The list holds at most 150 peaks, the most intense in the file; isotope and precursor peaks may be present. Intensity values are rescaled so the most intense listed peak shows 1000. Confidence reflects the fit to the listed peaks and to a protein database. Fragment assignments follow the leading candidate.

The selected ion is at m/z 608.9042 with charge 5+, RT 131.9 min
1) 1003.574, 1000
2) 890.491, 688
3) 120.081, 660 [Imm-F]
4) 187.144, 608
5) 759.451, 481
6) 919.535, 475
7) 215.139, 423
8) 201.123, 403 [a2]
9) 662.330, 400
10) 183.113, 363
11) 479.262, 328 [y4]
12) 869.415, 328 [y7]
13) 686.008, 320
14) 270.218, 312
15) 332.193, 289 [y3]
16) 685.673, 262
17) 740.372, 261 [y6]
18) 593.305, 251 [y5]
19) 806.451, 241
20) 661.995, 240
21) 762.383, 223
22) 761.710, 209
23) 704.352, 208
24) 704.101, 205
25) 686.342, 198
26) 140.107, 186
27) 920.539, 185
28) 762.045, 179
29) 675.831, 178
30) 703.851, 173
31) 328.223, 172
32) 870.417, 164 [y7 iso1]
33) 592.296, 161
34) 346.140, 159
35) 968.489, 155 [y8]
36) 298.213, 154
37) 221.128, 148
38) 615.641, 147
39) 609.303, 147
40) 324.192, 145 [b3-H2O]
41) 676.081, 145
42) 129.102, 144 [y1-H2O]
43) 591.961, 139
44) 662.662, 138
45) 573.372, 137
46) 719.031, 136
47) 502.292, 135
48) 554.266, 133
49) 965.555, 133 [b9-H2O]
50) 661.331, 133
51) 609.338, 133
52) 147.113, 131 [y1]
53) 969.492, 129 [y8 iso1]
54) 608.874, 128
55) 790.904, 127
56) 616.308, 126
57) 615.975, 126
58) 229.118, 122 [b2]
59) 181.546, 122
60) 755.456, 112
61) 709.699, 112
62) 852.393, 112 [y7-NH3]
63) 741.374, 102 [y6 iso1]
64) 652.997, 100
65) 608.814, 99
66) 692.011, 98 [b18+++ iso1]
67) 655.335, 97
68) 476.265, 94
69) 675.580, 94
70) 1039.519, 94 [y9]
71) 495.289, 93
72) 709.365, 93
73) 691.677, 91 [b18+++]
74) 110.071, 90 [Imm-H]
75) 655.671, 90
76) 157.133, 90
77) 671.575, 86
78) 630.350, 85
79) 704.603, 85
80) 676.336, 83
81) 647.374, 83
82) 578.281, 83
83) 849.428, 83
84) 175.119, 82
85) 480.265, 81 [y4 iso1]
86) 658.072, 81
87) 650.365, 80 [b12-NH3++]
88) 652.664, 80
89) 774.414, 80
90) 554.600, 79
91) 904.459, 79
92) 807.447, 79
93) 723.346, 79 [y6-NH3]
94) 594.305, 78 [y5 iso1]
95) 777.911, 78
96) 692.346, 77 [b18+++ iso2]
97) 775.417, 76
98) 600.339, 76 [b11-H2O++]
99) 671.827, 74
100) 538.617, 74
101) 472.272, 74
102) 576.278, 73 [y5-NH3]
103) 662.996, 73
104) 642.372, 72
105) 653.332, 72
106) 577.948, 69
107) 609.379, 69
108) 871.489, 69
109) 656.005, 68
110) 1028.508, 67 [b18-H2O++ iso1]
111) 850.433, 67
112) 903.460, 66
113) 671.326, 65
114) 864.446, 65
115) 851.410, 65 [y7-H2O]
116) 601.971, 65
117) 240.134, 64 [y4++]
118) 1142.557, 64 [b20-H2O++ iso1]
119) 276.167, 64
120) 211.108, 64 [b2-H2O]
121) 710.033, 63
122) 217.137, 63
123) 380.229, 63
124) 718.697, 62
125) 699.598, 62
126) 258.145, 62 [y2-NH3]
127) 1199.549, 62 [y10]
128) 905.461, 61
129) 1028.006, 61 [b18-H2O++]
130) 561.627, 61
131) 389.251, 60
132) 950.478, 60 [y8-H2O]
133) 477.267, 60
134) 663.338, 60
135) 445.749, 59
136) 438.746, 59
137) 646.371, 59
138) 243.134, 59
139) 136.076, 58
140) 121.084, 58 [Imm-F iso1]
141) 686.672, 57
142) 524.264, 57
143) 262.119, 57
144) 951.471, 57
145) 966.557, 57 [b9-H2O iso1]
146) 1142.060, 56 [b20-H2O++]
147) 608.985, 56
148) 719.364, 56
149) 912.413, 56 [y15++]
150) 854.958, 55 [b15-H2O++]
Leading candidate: EVLAGRPLFPHVLC(cam)HN(deam)C(cam)AVEFNFGQK
Est. probability: 0.60
Runners-up: EVLAGR(cit)PLFPHVLC(cam)HNC(cam)AVEFNFGQK (0.10)
Neutral mass: 3039.485 Da

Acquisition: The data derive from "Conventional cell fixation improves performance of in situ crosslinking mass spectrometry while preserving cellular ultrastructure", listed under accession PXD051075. The study covers Escherichia coli and Homo sapiens. Experimental condition: strain: A549; material: cells; treatment: 4% formaldehyde fixation; dose: 1 mM labeling reagent; time: 30 min labeling; medium: Ham's F-12K with 10% FBS. Digestion of the proteins employed trypsin. Instrument: Orbitrap Eclipse (fragmentation by HCD).